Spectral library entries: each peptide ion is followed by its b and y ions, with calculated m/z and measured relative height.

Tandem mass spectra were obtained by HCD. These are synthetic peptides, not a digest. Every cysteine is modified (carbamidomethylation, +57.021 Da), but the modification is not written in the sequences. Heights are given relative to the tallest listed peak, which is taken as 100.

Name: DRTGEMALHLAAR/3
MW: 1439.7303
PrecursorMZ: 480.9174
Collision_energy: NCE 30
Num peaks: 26
175.119 18 y1
246.156 5 y2
272.135 2 b2
280.127 1 b5^2
284.172 83 y5^2
317.193 48 y3
340.714 14 y6^2
345.647 2 b6^2
376.232 6 y7^2
381.166 8 b7^2
430.277 100 y4
441.753 8 y8^2
506.237 31 b9^2
534.785 3 y10^2
559.247 24 b5
562.779 7 b10^2
567.336 70 y5
585.308 6 y11^2
598.298 4 b11^2
633.817 2 b12^2
680.420 14 y6
690.288 21 b6
751.457 5 y7
761.325 48 b7
874.409 58 b8
1011.468 1 b9

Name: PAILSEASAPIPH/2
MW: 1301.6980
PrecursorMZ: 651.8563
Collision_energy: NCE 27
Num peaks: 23
156.077 8 y1
169.097 58 b2
253.130 100 y2
282.181 71 b3
366.214 2 y3
395.265 27 b4
463.266 26 y4
482.297 10 b5
534.303 12 y5
567.811 2 y11^2
611.340 9 b6
621.336 19 y6
682.377 12 b7
692.373 24 y7
769.409 9 b8
821.415 18 y8
840.446 12 b9
908.447 72 y9
937.499 5 b10
1021.531 49 y10
1050.583 13 b11
1134.615 22 y11
1205.652 9 y12

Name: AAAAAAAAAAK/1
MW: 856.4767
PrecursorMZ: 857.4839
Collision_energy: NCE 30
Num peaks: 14
214.119 12 b3
285.156 28 b4
289.187 14 y3
356.193 46 b5
360.224 25 y4
427.230 71 b6
431.261 25 y5
498.267 100 b7
502.298 17 y6
569.304 92 b8
573.336 11 y7
640.341 49 b9
644.373 9 y8
711.378 7 b10

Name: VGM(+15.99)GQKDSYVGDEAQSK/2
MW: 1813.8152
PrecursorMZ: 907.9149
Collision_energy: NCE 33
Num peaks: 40
147.113 24 y1
157.097 10 b2
234.145 100 y2
304.133 20 b3
361.154 9 b4
362.203 38 y3
433.241 60 y4
489.213 22 b5
491.719 4 b9^2
541.253 3 b10^2
562.283 60 y5
617.308 9 b6
627.277 13 b12^2
663.812 11 y12^2
677.310 12 y6
691.798 11 b13^2
727.317 5 b14^2
727.842 4 y13^2
732.334 18 b7
734.332 95 y7
756.352 19 y14^2
791.346 5 b15^2
819.367 12 b8
829.870 13 y15^2
833.400 49 y8
834.862 2 b16^2
858.381 31 y16^2
982.430 27 b9
996.463 20 y9
1081.498 23 b10
1083.495 42 y10
1138.520 4 b11
1198.522 56 y11
1253.547 15 b12
1326.617 37 y12
1382.589 5 b13
1453.626 9 b14
1454.676 6 y13
1511.697 8 y14
1581.685 4 b15